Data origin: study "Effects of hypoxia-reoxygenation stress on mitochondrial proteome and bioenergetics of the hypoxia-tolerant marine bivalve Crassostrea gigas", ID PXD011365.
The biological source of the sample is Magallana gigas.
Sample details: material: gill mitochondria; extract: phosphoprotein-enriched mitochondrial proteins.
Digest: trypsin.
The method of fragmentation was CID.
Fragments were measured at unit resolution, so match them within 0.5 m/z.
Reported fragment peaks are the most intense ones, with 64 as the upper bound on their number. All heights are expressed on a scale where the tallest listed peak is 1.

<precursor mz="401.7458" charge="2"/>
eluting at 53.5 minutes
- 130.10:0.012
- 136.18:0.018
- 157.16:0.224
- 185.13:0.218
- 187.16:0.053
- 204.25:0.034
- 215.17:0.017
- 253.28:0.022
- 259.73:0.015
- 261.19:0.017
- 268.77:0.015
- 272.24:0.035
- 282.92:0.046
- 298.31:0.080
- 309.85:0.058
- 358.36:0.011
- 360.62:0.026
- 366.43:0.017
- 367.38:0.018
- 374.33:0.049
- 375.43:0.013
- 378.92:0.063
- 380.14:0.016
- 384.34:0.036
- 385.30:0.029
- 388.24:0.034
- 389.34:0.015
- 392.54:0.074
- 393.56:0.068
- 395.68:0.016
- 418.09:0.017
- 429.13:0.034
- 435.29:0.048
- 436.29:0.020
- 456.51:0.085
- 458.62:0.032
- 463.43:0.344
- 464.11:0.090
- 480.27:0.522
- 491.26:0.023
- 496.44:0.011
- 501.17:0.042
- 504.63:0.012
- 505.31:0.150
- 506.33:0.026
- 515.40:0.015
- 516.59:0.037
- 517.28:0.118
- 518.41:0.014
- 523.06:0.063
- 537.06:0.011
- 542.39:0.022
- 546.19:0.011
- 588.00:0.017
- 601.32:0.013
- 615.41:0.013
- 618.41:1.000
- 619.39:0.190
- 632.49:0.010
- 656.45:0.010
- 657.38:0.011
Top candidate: AIIMLNK, probability 0.99
Modified residues: none | Calculated mass: 801.4782 Da | Mass error: -1.5 ppm | Intensity explained: 47% | Bond coverage: 4 of 6 | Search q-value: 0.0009 | Precursor neutral mass: 801.477 Da
Interpreted peaks: 157.16 a2, 185.13 b2, 253.28 y4++, 298.31 b3, 309.85 y5++, 374.33 y3, 375.43 y3 M+1, 505.31 y4, 506.33 y4 M+1, 542.39 b5, 618.41 y5, 619.39 y5 M+1